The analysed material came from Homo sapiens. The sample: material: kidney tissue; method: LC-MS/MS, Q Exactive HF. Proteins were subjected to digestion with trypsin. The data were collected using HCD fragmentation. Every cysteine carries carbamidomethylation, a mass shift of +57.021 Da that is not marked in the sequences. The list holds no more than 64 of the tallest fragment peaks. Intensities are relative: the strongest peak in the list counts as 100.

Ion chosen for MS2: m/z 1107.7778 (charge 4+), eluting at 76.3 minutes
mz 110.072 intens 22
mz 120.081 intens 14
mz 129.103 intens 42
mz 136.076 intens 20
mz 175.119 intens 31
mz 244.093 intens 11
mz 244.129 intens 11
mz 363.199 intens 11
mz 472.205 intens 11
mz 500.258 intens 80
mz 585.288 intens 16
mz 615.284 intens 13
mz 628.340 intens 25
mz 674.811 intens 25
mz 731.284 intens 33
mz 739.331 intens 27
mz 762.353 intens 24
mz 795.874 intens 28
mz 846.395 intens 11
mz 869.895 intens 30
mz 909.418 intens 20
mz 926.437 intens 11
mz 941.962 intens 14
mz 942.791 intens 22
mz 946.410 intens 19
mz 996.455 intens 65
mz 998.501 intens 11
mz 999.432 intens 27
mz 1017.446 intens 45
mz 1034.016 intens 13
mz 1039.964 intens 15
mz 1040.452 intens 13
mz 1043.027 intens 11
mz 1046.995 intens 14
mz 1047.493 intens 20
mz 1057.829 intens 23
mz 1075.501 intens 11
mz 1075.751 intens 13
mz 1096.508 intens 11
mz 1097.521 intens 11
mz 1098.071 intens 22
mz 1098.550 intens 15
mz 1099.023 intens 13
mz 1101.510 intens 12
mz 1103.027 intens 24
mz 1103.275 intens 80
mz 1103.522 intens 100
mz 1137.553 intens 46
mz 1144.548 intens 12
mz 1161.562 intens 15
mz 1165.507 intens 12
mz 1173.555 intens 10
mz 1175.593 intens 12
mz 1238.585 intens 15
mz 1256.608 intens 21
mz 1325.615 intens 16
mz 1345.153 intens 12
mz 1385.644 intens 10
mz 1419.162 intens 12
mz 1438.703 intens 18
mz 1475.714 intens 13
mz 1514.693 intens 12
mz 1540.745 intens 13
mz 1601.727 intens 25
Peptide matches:
1) KDEENDSKAPPHELTEEEKQQILHSEEFLSFFDHSTR via the M+1 peak - 0.90
Modified residues: none; Share of listed intensity explained: 73%; Source protein: Cytoplasmic dynein 1 intermediate chain 2 (DYNC1I2, Q13409); Residues: 195-231; Taxon: Homo sapiens; Observed mass: 4427.082 Da (M+1 peak)
Fragment annotation:
110.072,imm(H)
120.081,imm(F)
175.119,y1
244.093,internal EN
244.129,b2
363.199,y3
500.258,y4
615.284,y5
674.811,b12^2
731.284,b6
739.331,b13^2
762.353,y6
795.874,b14^2
846.395,b15^2
869.895,y14^2
909.418,y7
926.437,y15^2
942.791,b24^3
946.410,b8
996.455,y8
999.432,b9-18
1017.446,b9
1039.964,b18^2
1057.829,b27^3
1075.501,y36^4
1075.751,y36^4 isotope
1103.027,parent-18^4
1103.275,parent-17^4
1103.522,parent-17^4 isotope
1137.553,y28^3
1144.548,b29^3
1173.555,b30^3
1238.585,y10-18
1256.608,y10
1345.153,b23^2
1385.644,y11
1419.162,y23^2
1475.714,y24^2
1514.693,y12
1601.727,y13